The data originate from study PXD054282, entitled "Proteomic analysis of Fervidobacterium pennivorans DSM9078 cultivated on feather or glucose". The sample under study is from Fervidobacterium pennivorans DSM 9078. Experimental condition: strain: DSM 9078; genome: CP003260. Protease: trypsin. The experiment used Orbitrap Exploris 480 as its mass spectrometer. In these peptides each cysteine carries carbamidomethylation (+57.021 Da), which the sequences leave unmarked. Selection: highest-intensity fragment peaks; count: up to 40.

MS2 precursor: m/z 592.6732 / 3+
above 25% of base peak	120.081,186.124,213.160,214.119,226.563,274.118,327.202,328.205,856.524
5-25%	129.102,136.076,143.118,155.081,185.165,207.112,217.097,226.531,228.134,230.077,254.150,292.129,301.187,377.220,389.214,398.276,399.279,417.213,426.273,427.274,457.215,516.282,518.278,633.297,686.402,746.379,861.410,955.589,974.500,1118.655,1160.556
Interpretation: FSGIPGVYVPIKETIR
P(correct): 0.90
Mods: none | Molecular formula: C84H134N20O22 | Theoretical neutral mass: 1774.9982 Da | Precursor mass error: -0.2 ppm | Intensity explained: 38% | Source protein: ATP synthase subunit beta (atpD, H9UB85) | Location: 417-432
Annotation: y7 at 856.52 | y8 at 955.59 | y9 at 1118.66 | y12^2+ at 686.40 | b3 at 292.13 | y3-18^2+ at 186.12 | b2-18 at 217.10 | b3-18 at 274.12 | a2 at 207.11 | int. PGV at 254.15 | int. PGVY at 417.21 | int. PGVYV at 516.28 | imm. F at 120.08 | imm. Y at 136.08